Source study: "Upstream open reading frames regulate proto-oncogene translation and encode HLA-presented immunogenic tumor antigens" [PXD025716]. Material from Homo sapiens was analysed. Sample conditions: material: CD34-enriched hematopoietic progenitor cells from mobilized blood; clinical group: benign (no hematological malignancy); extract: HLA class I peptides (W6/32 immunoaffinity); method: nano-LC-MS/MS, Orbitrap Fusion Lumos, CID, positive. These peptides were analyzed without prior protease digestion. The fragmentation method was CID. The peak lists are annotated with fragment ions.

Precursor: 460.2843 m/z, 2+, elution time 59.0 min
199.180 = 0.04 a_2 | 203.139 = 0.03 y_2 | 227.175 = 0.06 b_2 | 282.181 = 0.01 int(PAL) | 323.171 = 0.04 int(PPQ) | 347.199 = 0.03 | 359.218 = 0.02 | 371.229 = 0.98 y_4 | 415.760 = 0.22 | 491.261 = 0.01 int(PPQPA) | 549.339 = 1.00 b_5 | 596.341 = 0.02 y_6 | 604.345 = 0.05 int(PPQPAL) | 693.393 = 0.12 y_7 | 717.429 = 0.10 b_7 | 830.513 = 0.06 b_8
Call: LLPPQPALA 0.99
PTMs: none
Molecular formula: C44H74N10O11
Monoisotopic mass: 918.5539 Da
Protein: Angiotensin-converting enzyme (ACE, P12821)
Position in protein: 21-29
Protein's organism: Homo sapiens
Residues whose order the peaks leave open: P4-Q5, P6-A7